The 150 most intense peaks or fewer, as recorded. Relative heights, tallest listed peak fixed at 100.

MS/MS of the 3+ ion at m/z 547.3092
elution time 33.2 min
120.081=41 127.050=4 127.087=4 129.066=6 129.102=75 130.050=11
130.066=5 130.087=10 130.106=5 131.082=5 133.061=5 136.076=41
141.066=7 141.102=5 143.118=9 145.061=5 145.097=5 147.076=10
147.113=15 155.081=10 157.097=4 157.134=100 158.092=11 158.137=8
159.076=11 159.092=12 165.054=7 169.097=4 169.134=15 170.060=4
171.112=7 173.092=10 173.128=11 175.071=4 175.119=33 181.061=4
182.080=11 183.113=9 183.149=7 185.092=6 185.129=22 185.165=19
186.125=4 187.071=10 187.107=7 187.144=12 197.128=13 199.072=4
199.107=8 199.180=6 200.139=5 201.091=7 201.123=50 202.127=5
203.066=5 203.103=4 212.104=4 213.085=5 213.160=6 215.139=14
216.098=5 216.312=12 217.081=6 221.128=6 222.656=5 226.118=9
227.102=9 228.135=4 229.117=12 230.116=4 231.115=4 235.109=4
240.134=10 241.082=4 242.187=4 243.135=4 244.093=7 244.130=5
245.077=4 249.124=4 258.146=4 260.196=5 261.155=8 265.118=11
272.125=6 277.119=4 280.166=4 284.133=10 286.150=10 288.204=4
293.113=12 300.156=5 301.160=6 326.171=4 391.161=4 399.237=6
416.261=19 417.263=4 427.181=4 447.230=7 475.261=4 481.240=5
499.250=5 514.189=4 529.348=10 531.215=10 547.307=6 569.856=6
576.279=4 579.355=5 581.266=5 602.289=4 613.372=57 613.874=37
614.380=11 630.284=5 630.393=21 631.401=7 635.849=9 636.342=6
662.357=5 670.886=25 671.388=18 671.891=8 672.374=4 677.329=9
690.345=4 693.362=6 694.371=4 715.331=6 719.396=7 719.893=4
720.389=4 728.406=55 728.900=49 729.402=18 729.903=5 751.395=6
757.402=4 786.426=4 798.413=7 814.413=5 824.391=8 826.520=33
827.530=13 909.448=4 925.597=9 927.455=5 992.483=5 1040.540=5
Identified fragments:
  175.119 y1 +R
  416.261 y4 +IGA
  529.348 y5 +I
  630.393 y6 +T
  826.520 y8 +PV
  925.597 y9 +V
  569.856 y11^2+ +GR
  613.372 y12^2+ +S
  670.886 y13^2+ +D
  728.406 y14^2+ +D
  185.129 b2 +AI
  300.156 b3 +D
  715.331 b7
  814.413 b8 +V
  158.092 y1-NH3
  286.150 y3-NH3
  399.237 y4-NH3
  719.396 y14-H2O^2+
  447.230 b9-H2O^2+
  157.134 a2
  547.307 parent^3+
  301.160 internal SGR
  158.137 a2 13C
  417.263 y4 13C
  613.874 y12^2+ 13C
  614.380 y12^2+ 13C2
  631.401 y6 13C
  671.388 y13^2+ 13C
  671.891 y13^2+ 13C2
  719.893 y14-H2O^2+ 13C
  720.389 y14-H2O^2+ 13C2
  827.530 y8 13C
Rank 1: AIDDSGRVPVTIIGAR (0.99)
Mods: none | Calculated monoisotopic mass: 1638.9053 Da | Error: +0.3 ppm | Intensity explained: 36% | Backbone bonds with an ion: 10 of 15 | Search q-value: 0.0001 | Observed mass: 1638.906 Da | Order not fixed by the main ion series: A1-I2, G6-R7, P9-V10, I13-A15

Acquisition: Recorded for this sample: organism: Alternaria alternata; material: resting conidia. The digesting enzyme was trypsin. Source instrument: Q Exactive.